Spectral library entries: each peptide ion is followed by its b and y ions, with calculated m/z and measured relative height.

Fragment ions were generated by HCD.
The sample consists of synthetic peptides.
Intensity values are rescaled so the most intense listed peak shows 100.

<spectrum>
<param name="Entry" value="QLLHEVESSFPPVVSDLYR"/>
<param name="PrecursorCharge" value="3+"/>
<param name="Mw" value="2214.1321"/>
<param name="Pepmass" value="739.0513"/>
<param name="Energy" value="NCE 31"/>
<Mz>1170.579 1045.568 1023.511 987.502 948.515 936.479 851.462 849.446 752.394 720.404 653.325 621.336 566.293 523.287 474.761 451.266 425.227 242.150 175.119</Mz>
<I>6 36 6 8 51 3 9 7 18 6 12 5 1 100 14 9 4 2 8</I>
<ion>"b10" "y9" "b9" "y17++" "y8" "b8" "y7" "b7" "y6" "b6" "y5" "b5" "y4" "y9++" "y8++" "y3" "b7++" "b2" "y1"</ion>
</spectrum>

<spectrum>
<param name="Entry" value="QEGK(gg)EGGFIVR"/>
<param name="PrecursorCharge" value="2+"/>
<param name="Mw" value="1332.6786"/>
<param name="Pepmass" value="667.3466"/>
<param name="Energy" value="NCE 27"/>
<Mz>1205.627 1159.574 1076.585 1019.563 777.425 648.383 603.317 591.361 538.796 534.340 510.285 387.271 315.130 274.187 258.108 175.119</Mz>
<I>5 4 52 6 97 100 4 17 27 11 15 15 6 20 16 25</I>
<ion>"y10" "b10" "y9" "y8" "y7" "y6" "y10++" "y5" "y9++" "y4" "y8++" "y3" "b3" "y2" "b2" "y1"</ion>
</spectrum>

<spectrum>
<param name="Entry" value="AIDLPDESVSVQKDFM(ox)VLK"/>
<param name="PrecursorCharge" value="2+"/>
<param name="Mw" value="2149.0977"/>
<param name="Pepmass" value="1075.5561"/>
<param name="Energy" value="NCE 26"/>
<Mz>1737.873 1525.793 1497.743 1396.750 1309.718 1210.650 1123.618 1024.550 1002.503 983.496 945.961 940.462 925.982 896.491 869.440 841.394 768.396 763.400 754.362 653.369 625.319 413.239 359.265 300.155 260.197 185.128 147.113</Mz>
<I>16 6 8 10 6 21 5 15 7 27 16 6 75 8 100 3 10 10 3 15 6 15 3 50 7 3 2</I>
<ion>"y15" "y13" "b14" "y12" "y11" "y10" "y9" "y8" "b18++" "y17++" "b17++" "b9" "y16++" "y7" "y15++" "b8" "y6" "y13++" "b7" "y5" "b6" "b4" "y3" "b3" "y2" "b2" "y1"</ion>
</spectrum>

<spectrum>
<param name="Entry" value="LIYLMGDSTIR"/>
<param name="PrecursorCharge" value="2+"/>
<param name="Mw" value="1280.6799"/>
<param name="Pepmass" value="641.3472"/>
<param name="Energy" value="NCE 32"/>
<Mz>1168.603 1055.519 893.444 892.456 779.372 648.331 591.310 503.323 476.283 390.239 390.189 389.251 288.203 227.175 175.119</Mz>
<I>4 86 16 49 100 71 7 5 32 42 2 2 2 67 12</I>
<ion>"y10" "y9" "b8" "y8" "y7" "y6" "y5" "b4" "y4" "b3" "y7++" "y3" "y2" "b2" "y1"</ion>
</spectrum>

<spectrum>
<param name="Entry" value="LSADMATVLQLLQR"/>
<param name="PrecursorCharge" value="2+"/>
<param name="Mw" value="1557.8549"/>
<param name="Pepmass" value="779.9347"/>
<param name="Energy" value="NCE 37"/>
<Mz>1445.778 1358.746 1287.709 1172.682 1041.641 970.604 869.557 770.488 690.313 657.404 589.265 529.346 518.228 416.262 387.187 303.178 272.160 201.123 175.119</Mz>
<I>7 11 20 31 80 100 51 92 1 42 4 27 5 23 29 21 7 32 35</I>
<ion>"y13" "y12" "y11" "y10" "y9" "y8" "y7" "y6" "b7" "y5" "b6" "y4" "b5" "y3" "b4" "y2" "b3" "b2" "y1"</ion>
</spectrum>

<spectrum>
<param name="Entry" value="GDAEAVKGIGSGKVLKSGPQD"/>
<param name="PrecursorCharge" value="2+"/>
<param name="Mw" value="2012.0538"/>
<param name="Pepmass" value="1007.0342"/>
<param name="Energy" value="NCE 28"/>
<Mz>1654.912 1597.891 1569.896 1510.859 1470.828 1382.764 1342.733 1285.711 1269.680 1172.627 1170.611 1115.605 1028.573 985.495 978.523 971.552 940.515 921.010 898.463 885.491 876.486 843.457 841.441 827.960 820.970 799.449 785.452 755.933 744.389 735.917 728.357 691.886 671.870 671.336 631.305 543.241 503.210 444.173 416.178 373.135 359.156 244.093</Mz>
<I>11 5 5 28 32 25 93 15 15 73 14 17 12 7 5 7 62 100 7 16 9 14 56 10 35 19 25 10 30 54 28 6 4 8 43 65 32 63 35 10 48 7</I>
<ion>"b18" "b17" "y16" "b16" "y15" "b15" "y14" "y13" "b14" "y12" "b13" "y11" "y10" "b11" "y20++" "y9" "b20++" "y19++" "b10" "y18++" "b19++" "y8" "b9" "b18++" "y17++" "b17++" "y16++" "b16++" "y7" "y15++" "b8" "b15++" "y14++" "b7" "y6" "b6" "y5" "b5" "y4" "b4" "y3" "b3"</ion>
</spectrum>

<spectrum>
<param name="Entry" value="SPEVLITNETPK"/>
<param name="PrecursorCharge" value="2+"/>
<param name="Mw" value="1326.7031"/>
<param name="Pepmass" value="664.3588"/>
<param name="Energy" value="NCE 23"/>
<Mz>1143.626 1084.552 1014.583 983.504 915.515 802.430 740.419 689.346 639.371 620.843 588.299 526.287 413.203 345.213 314.135 244.166 185.092</Mz>
<I>19 8 31 8 100 85 8 69 27 23 19 50 65 15 54 27 19</I>
<ion>"y10" "b10" "y9" "b9" "y8" "y7" "b7" "y6" "b6" "y11++" "y5" "b5" "b4" "y3" "b3" "y2" "b2"</ion>
</spectrum>

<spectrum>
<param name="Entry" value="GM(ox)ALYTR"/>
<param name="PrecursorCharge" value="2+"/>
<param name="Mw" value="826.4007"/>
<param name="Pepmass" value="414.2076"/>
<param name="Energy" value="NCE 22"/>
<Mz>623.351 552.314 439.230 389.185 385.697 276.167 276.101 205.064 175.119</Mz>
<I>100 31 35 4 9 7 23 33 3</I>
<ion>"y5" "y4" "y3" "b4" "y6++" "y2" "b3" "b2" "y1"</ion>
</spectrum>